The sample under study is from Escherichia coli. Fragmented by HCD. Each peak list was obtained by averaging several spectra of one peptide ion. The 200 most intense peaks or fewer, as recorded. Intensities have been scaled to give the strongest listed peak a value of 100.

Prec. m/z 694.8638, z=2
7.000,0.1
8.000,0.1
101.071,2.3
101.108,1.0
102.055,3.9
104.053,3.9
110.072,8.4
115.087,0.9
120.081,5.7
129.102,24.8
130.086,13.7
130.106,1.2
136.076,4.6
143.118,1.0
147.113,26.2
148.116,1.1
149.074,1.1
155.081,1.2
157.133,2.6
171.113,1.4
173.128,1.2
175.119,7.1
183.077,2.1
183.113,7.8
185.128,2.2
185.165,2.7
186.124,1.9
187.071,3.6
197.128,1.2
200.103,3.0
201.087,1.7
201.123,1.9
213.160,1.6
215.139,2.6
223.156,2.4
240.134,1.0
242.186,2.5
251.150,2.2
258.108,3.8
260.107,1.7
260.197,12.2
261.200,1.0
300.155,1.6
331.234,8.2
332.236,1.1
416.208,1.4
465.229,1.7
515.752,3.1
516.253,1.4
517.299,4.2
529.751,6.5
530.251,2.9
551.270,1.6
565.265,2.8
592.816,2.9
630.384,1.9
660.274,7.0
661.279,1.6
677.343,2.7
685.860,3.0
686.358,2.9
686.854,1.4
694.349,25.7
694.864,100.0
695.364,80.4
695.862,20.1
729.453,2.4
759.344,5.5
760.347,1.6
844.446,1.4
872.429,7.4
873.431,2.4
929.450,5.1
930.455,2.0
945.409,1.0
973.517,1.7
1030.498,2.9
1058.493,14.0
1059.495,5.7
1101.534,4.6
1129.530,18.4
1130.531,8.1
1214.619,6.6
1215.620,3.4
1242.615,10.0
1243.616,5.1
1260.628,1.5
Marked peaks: 147.113 [y1+ +K], 260.197 [y2+ +L], 331.234 [y3+ +A], 517.299 [y5+ +GE], 630.384 [y6+ +L], 729.453 [y7+ +V], 973.517 [y9+ +ED], 260.107 [b2+ +MQ], 416.208 [b3+ +R], 660.274 [b5+ +ED], 759.344 [b6+ +V], 872.429 [b7+ +L], 929.450 [b8+ +G], 465.229 [b8++], 1058.493 [b9+ +E], 529.751 [b9++], 1129.530 [b10+ +A], 565.265 [b10++], 1242.615 [b11+ +L], 129.102 [y1-H2O+], 130.086 [y1-NH3+], 242.186 [y2-H2O+], 1030.498 [a9+], 1101.534 [a10+], 1214.619 [a11+], 685.860 [parent-H2O++], 694.864 [parent++], 143.118 [int(LG-CO)], 157.133 [int(AL-CO)], 171.113 [int(LG)], 183.077 [int(EA-H2O)], 185.128 [int(AL)], 185.165 [int(VL-CO)], 187.071 [int(GE)], 201.087 [int(EA)], 213.160 [int(VL)], 258.108 [int(GEA)], 300.155 [int(LGE)], 101.071 [immonium Q], 101.108 [immonium K], 102.055 [immonium E], 104.053 [immonium M], 130.106 [y1-H2O+ iso1], 148.116 [y1+ iso1], 261.200 [y2+ iso1], 332.236 [y3+ iso1], 530.251 [b9++ iso1], 661.279 [b5+ iso1], 686.358 [parent-H2O++ iso1], 686.854 [parent-H2O++ iso2], 695.364 [parent++ iso1], 695.862 [parent++ iso2], 760.347 [b6+ iso1], 873.431 [b7+ iso1], 930.455 [b8+ iso1], 1059.495 [b9+ iso1], 1130.531 [b10+ iso1], 1215.620 [a11+ iso1], 1243.616 [b11+ iso1]
ID: MQREDVLGEALK
Match probability: 99%
Modified residues: none
Intensity explained: 83%
Bond coverage: 9 of 11
Species: Escherichia coli